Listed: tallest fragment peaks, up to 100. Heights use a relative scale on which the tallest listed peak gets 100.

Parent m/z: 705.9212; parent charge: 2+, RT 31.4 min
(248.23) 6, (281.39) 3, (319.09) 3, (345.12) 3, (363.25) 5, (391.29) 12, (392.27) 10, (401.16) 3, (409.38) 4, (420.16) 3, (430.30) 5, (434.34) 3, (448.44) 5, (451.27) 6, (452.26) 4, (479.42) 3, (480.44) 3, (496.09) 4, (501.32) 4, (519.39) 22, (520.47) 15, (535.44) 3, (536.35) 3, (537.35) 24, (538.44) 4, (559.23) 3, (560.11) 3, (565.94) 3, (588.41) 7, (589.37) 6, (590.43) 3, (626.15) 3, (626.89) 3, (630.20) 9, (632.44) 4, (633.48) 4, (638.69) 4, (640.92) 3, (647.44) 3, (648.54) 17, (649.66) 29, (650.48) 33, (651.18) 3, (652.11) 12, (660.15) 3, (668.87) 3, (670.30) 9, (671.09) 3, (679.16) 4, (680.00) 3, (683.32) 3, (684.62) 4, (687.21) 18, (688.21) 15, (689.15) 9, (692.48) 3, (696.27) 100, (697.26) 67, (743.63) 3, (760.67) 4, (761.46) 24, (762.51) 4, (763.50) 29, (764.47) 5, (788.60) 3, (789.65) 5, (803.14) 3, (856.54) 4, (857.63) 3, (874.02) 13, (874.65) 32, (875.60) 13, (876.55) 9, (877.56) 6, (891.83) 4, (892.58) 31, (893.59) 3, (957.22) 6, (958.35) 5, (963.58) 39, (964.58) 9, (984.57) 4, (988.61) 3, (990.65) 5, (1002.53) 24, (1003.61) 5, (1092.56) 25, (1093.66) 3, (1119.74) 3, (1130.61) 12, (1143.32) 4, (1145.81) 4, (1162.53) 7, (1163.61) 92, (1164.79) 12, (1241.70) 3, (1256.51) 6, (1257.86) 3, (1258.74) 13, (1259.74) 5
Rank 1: LK[+6.0201]AEAELLQQQK[+6.0201]
Match confidence: secure
Other candidates: n/a
Calculated mass: 1409.8281 Da
Backbone bonds with an ion: 11 of 11
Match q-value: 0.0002
Protein's organism: Mus musculus
Stretches of unproven order: none
Matched peaks:
| m/z | ion |
|---|---|
| 409.38 | y3 |
| 537.35 | y4 |
| 650.48 | y5 |
| 763.50 | y6 |
| 892.58 | y7 |
| 963.58 | y8 |
| 1092.56 | y9 |
| 1163.61 | y10 |
| 649.66 | y11^2+ |
| 248.23 | b2 |
| 448.44 | b4 |
| 519.39 | b5 |
| 648.54 | b6 |
| 761.46 | b7 |
| 874.65 | b8 |
| 1002.53 | b9 |
| 1130.61 | b10 |
| 1258.74 | b11 |
| 391.29 | y3-H2O |
| 632.44 | y5-H2O |
| 633.48 | y5-NH3 |
| 430.30 | b4-H2O |
| 501.32 | b5-H2O |
| 856.54 | b8-H2O |
| 984.57 | b9-H2O |
| 1241.70 | b11-NH3 |
| 538.44 | y4 isotope |
| 762.51 | b7 isotope |
| 764.47 | y6 isotope |
| 875.60 | b8 isotope |
| 893.59 | y7 isotope |
| 964.58 | y8 isotope |
| 1003.61 | b9 isotope |
| 1093.66 | y9 isotope |
| 1164.79 | y10 isotope |
| 1259.74 | b11 isotope |

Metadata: The material is from Mus musculus. Conditions of this sample: strain: TtT/GF; material: cultured cells; silac mix: vehicle (light) and SB431542 TGFβ receptor I inhibitor (heavy); fraction: fraction 9. The protease here was trypsin. These spectra were measured on LTQ Orbitrap. Fragment masses are of low resolution, good to about 0.5 m/z.